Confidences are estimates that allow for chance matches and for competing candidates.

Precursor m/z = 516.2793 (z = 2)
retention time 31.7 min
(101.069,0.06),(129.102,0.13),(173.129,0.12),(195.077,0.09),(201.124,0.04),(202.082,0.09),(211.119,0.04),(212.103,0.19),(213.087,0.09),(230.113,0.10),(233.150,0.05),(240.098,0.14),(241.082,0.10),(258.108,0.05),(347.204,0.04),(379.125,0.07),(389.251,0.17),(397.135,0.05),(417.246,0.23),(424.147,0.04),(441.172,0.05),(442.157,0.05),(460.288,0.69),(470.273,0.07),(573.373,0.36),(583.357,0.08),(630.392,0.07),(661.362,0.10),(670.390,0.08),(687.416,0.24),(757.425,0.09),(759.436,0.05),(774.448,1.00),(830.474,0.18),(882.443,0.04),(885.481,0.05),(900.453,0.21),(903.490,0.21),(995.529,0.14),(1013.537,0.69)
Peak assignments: 233.150 (y2 +TL) | 389.251 (y3 +R) | 460.288 (y4 +A) | 573.373 (y5 +I) | 687.416 (y6 +N) | 774.448 (y7 +S) | 903.490 (y8 +E) | 258.108 (b2 +QE) | 900.453 (b8) | 670.390 (y6-NH3) | 757.425 (y7-NH3) | 885.481 (y8-H2O) | 240.098 (b2-H2O) | 241.082 (b2-NH3) | 441.172 (b4-H2O) | 442.157 (b4-NH3) | 882.443 (b8-H2O) | 101.069 (a1) | 230.113 (a2) | 202.082 (SN internal)
Matches: {"QESNIARTL": "99%"}
PTMs: none
Elemental formula: C42H74N14O16
Calculated monoisotopic mass: 1030.5407 Da
Bonds covered: 8 of 8
Source protein: Junctophilin-2 (JPH2, Q9BR39)
Observed mass: 1030.544 Da

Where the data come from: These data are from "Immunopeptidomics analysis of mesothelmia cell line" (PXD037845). Source species: Homo sapiens. The peptides were analyzed without enzymatic digestion. Measurements were performed with Orbitrap Fusion as the instrument.